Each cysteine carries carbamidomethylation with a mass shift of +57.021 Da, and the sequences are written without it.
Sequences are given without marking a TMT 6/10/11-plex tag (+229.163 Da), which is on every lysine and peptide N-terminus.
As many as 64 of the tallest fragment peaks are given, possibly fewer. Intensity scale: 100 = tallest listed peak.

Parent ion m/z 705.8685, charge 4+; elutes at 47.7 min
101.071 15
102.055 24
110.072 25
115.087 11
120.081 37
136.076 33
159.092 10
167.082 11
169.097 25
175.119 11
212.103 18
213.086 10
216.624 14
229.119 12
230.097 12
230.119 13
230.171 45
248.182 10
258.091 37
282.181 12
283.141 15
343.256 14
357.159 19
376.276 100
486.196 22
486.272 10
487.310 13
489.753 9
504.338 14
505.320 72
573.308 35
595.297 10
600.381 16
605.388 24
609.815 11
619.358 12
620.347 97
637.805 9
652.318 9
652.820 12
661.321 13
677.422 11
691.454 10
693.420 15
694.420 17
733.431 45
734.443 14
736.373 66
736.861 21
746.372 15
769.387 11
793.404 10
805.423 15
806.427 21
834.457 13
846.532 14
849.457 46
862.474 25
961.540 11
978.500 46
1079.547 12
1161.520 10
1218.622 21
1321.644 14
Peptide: EVDYLETQNPALPCVELDEK (99%)
Modifications: only the fixed ones
Calculated monoisotopic mass: 2819.4305 Da
Error: +5.1 ppm
Intensity explained: 63%
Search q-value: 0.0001
From protein: Olfactomedin-like protein 3 (Olfml3, B0BNI5)
Protein's organism: Rattus norvegicus
Observed mass: 2819.445 Da
Stretches of unproven order: E1-D3, Q8-N9, P10-L12, P13-C14
Assignments: imm(Q) at 101.071; imm(E) at 102.055; imm(Y) at 136.076; PA internal at 169.097; NP internal at 212.103; VE internal at 229.119; PC-CO internal at 230.097; intact tag at 230.171; PC internal at 258.091; PAL internal at 282.181; NPA internal at 283.141; PCV internal at 357.159; y1 at 376.276; y2-H2O at 487.310; y2 at 505.320; b3 at 573.308; y8²⁺ at 609.815; y3 at 620.347; y4 at 733.431; b4 at 736.373; b5 at 849.457; y5 at 862.474; y6 at 961.540; b6 at 978.500; b7 at 1079.547; y8 at 1218.622; b9 at 1321.644

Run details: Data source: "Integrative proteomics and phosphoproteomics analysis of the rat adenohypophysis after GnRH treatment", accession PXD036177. Material from Rattus norvegicus was analysed. Sample conditions: material: adenohypophysis; multiplexed conditions: negative control and GnRH (gonadorelin) treated. Digest: trypsin. Note that the data were acquired on Q Exactive HF with HCD fragmentation.